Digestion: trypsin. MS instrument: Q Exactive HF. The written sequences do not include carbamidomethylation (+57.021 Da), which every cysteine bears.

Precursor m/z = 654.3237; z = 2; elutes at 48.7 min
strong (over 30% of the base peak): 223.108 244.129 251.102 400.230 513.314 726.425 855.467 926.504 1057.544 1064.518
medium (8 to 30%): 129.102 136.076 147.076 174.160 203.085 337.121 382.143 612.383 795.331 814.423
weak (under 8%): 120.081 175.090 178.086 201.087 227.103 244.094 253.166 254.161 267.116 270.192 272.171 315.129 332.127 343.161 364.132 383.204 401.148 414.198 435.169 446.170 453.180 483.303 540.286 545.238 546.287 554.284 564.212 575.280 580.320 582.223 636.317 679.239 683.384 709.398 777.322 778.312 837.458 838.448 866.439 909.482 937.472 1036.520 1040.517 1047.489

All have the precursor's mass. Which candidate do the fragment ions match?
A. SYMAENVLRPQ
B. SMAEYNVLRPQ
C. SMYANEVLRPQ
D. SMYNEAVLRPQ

A: SYMAENVLRPQ. The b and y ion matches total 15 for A, 9 for B, 11 for C and 9 for D.

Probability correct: 99%
Peak identities: 147.076 (y1); 244.129 (y2); 400.230 (y3); 513.314 (y4); 612.383 (y5); 726.425 (y6); 855.467 (y7); 926.504 (y8); 1057.544 (y9); 251.102 (b2); 382.143 (b3); 453.180 (b4); 582.223 (b5); 795.331 (b7); 1064.518 (b9); 227.103 (y2-NH3); 383.204 (y3-NH3); 709.398 (y6-NH3); 837.458 (y7-H2O); 838.448 (y7-NH3); 909.482 (y8-NH3); 1040.517 (y9-NH3); 364.132 (b3-H2O); 435.169 (b4-H2O); 564.212 (b5-H2O); 679.239 (b6-NH3); 777.322 (b7-H2O); 778.312 (b7-NH3); 1047.489 (b9-NH3); 223.108 (a2); 1036.520 (a9); 175.090 (int(MA-CO)); 201.087 (int(AE)); 203.085 (int(MA)); 244.094 (int(EN)); 254.161 (int(RP)); 270.192 (int(LR)); 315.129 (int(AEN)); 332.127 (int(MAE)); 343.161 (int(ENV)); 414.198 (int(AENV)); 446.170 (int(MAEN)); 483.303 (int(NVLR)); 136.076 (imm. Y)